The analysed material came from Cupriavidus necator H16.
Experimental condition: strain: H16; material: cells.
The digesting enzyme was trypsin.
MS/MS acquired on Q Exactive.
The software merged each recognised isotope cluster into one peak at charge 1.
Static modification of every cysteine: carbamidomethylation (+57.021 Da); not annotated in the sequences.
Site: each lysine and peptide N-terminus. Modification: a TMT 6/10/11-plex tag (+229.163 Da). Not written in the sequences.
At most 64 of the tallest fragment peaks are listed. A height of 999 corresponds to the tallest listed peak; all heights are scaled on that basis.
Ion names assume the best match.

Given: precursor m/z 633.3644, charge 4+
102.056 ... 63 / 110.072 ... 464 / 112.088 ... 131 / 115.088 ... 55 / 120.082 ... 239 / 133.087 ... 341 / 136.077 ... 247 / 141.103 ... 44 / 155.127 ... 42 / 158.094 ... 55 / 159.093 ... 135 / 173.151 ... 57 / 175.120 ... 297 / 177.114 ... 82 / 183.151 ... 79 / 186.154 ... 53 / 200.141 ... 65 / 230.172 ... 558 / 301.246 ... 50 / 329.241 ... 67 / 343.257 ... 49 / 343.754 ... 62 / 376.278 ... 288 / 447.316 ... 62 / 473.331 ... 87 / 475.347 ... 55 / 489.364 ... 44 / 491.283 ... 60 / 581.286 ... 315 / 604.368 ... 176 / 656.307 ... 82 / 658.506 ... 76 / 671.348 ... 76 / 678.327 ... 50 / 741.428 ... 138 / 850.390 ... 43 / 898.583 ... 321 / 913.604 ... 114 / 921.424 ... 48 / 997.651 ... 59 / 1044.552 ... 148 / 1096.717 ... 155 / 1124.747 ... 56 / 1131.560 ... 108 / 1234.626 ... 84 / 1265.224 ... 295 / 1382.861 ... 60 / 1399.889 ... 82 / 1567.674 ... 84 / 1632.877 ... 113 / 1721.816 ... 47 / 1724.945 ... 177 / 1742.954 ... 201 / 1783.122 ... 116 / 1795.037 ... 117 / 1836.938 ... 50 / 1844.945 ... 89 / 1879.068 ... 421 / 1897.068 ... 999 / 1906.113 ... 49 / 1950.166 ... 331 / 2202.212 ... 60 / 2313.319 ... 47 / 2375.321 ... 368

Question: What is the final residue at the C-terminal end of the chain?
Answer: R (arginine).

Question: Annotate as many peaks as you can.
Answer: 112.09 Imm-R-NH3; 120.08 Imm-F; 136.08 Imm-Y; 158.09 y1-NH3; 159.09 Imm-W; 175.12 y1; 230.17 intact tag; 301.25 a1; 329.24 b1; 343.75 b2++; 581.29 y4; 658.51 a2; 850.39 y7; 898.58 b4; 921.42 y8; 997.65 b5; 1096.72 b6; 1131.56 y10; 1382.86 b8-NH3; 1399.89 b8; 1632.88 y14; 1844.95 y16; 1950.17 b14; 2202.21 y17

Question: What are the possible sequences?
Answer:
1. VKPDVVFRPIAGPDWGYR 0.99

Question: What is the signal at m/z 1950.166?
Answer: m/z 1950.166 is assigned as b14, that is, the first 14 residues (VKPDVVFRPIAGPD), charge 1+.